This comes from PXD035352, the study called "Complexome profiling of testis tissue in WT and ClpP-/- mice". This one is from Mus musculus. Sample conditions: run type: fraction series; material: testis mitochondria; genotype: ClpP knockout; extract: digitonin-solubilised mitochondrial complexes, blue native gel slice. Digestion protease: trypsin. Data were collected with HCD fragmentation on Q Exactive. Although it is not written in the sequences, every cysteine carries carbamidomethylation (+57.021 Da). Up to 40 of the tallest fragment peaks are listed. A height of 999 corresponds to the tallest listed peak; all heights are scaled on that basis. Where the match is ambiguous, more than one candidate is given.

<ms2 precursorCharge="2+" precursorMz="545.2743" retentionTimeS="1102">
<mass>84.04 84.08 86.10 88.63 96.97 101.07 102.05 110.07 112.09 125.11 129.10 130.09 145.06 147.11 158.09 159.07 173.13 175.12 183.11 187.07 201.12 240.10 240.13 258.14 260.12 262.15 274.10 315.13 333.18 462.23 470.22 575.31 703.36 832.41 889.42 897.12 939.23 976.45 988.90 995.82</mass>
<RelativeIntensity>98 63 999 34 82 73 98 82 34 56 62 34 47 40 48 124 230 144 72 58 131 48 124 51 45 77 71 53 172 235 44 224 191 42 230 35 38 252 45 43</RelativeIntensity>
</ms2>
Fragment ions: y(1) (175.12), y(2) (262.15), y(3) (333.18), y(4) (462.23), y(5) (575.31), y(6) (703.36), y(7) (832.41), y(8) (889.42), y(9) (976.45), b(2) (201.12), b(3) (258.14), y(1)-NH3 (158.09), b(2)-H2O (183.11), b(3)-H2O (240.13), a(2) (173.13), int SG (145.06), int AS (159.07), int GE (187.07), int SGE (274.10), int GEQ (315.13), E-H2O immonium (84.04), L/I immonium (86.10), Q immonium (101.07), E immonium (102.05), R-NH3 immonium (112.09)
First choice: LSGEQLEASR (0.90)
Molecular formula: C44H76N14O18; Theoretical neutral mass: 1088.5462 Da; Precursor error: -11.1 ppm; Intensity explained: 84%; Cleavages seen: 9 of 9; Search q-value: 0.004; Taxon: Mus musculus; Cleavage: one end was not made by the enzyme; Residues the ladder does not order: none